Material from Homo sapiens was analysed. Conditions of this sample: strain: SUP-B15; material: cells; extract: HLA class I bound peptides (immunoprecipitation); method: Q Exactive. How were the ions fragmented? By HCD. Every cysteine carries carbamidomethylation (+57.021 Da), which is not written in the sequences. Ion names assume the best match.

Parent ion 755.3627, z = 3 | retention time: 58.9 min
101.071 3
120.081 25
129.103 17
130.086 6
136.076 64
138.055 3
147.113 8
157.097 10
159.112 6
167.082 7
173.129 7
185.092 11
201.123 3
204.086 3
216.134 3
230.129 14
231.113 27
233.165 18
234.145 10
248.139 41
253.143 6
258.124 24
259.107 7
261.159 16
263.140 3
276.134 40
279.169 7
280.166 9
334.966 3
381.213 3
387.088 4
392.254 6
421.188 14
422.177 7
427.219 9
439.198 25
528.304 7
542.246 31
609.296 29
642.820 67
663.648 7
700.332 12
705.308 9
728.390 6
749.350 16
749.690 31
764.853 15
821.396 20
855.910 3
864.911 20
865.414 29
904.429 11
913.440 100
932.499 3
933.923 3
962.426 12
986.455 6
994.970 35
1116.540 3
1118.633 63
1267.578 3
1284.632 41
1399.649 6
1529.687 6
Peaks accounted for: [(147.113, "y1"), (234.145, "y2"), (381.213, "y3"), (1116.540, "y9"), (1284.632, "y11"), (642.820, "y11^2"), (1399.649, "y12"), (700.332, "y12^2"), (764.853, "y13^2"), (864.911, "y15^2"), (913.440, "y16^2"), (609.296, "y16^3"), (994.970, "y17^2"), (663.648, "y17^3"), (276.134, "b2"), (439.198, "b3"), (865.414, "b7"), (129.103, "y1-H2O"), (130.086, "y1-NH3"), (216.134, "y2-H2O"), (855.910, "y15-H2O^2"), (904.429, "y16-H2O^2"), (986.455, "y17-NH3^2"), (258.124, "b2-H2O"), (259.107, "b2-NH3"), (421.188, "b3-H2O"), (962.426, "b8-H2O"), (933.923, "b16-NH3^2"), (101.071, "a1"), (248.139, "a2"), (749.350, "parent-H2O^3"), (749.690, "parent-NH3^3"), (157.097, "PS-CO internal"), (167.082, "PS-H2O internal"), (173.129, "SL-CO internal"), (185.092, "PS internal"), (201.123, "SL internal"), (427.219, "PSLE internal"), (542.246, "PSLED internal"), (120.081, "immonium F"), (136.076, "immonium Y")]
Putative peptide: QFYPSLEDPASSRYQNFSK
Confidence: 0.99
Mods: none | Chemical formula: C102H146N26O33 | Mass error: +5.2 ppm | Intensity explained: 77% | Protein match: Linker for activation of T-cells family member 2 (LAT2, Q9GZY6) | Neutral mass: 2263.066 Da